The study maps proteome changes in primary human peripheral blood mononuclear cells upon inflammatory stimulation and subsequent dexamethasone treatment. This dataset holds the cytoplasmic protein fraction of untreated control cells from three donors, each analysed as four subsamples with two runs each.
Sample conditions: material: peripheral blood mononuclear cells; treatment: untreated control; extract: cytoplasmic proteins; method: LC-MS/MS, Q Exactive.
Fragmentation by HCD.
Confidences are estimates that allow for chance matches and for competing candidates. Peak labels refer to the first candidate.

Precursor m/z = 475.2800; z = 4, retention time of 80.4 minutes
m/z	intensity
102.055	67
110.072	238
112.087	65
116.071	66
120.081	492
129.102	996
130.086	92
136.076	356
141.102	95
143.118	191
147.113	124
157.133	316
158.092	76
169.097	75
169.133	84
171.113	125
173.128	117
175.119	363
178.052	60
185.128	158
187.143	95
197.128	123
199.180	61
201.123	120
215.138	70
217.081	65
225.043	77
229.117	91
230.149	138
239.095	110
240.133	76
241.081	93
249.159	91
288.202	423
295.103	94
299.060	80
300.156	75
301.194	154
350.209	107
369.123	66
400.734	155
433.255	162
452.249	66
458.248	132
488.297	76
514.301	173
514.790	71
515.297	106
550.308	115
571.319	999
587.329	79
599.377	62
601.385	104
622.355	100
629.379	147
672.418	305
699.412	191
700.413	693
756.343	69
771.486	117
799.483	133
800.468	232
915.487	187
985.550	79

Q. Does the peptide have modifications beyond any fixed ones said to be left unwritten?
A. No modifications to list.

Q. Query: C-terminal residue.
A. Arginine [R].

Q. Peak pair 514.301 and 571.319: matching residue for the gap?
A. A residue mass of 57.021, that of glycine (G), matches the observed gap of 57.018.

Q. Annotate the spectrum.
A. 175.119 is y1 +R, 288.202 is y2 +I, 514.301 is y4 +PE, 571.319 is y5 +G, 699.412 is y6 +K, 350.209 is y6^2, 800.468 is y7 +T, 400.734 is y7^2, 915.487 is y8 +D, 458.248 is y8^2, 514.790 is y9^2 +L, 550.308 is y10^2 +A, 433.255 is b3 +LYR, 629.379 is b5 +PV, 700.413 is b6 +A, 799.483 is b7 +V, 158.092 is y1-NH3, 249.159 is a2, 601.385 is a5, 672.418 is a6, 771.486 is a7, 143.118 is internal VA-CO, 157.133 is internal AL-CO, 169.133 is internal PV-CO, 171.113 is internal VA, 185.128 is internal AL, 197.128 is internal PV, 201.123 is internal LD-CO, 217.081 is internal DT, 229.117 is internal LD, 230.149 is internal TK, 300.156 is internal ALD, 102.055 is imm(E), 112.087 is imm(R-NH3), 136.076 is imm(Y)

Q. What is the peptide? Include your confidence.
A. LYRPVAVALDTKGPEIR
Match probability: 0.90

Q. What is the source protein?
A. Pyruvate kinase PKM (PKM, P14618), residues 104 to 120.

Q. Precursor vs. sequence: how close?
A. Since the calculated m/z is 475.2769, the error works out to +6.5 ppm.

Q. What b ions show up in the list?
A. b3, b5, b6 and b7.